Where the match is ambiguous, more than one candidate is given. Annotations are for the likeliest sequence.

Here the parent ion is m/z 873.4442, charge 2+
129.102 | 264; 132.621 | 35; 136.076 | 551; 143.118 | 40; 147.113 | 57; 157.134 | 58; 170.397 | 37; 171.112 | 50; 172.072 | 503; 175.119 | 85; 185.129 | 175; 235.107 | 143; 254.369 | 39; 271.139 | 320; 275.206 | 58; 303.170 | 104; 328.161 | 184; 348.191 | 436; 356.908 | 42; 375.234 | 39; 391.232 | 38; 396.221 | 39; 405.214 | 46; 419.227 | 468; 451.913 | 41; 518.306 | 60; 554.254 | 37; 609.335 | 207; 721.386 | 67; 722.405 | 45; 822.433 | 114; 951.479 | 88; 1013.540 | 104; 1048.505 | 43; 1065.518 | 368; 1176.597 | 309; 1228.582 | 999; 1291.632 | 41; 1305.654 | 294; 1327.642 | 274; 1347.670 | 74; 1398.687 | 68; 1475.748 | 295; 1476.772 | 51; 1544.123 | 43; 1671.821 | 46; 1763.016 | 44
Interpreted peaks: y1+ 175.119; y3+ 375.234; y7+ 721.386; y8+ 822.433; y9+ 951.479; y10+ 1065.518; y11+ 1228.582; y12+ 1327.642; y13+ 1398.687; b2+ 185.129; b3+ 348.191; b4+ 419.227; a2+ 157.134; a4+ 391.232; internal-AV-CO 143.118; internal-AV 171.112; internal-YA 235.107; Imm-Y 136.076
Candidate: ALYAVYNETSTGTTVR
Assignment confidence: good
Modified residues: none
Calculated mass: 1744.8632 Da
Mass error: +6.1 ppm
Matched intensity: 54%
Bonds covered: 10 of 15
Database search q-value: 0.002
Source protein: Uncharacterized aminotransferase OR putativesoluble hydrogenase, small subunit (NVIE_011960, A0A060HFQ8)
Protein positions: 130-145
Organism: Nitrososphaera viennensis
Precursor neutral mass: 1744.874 Da

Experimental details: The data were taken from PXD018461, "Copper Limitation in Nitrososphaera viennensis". Sample origin: Nitrososphaera viennensis EN76. The digesting enzyme was trypsin. Spectra were acquired on Q Exactive Plus. Note that fragments of known charge are reported as if singly charged.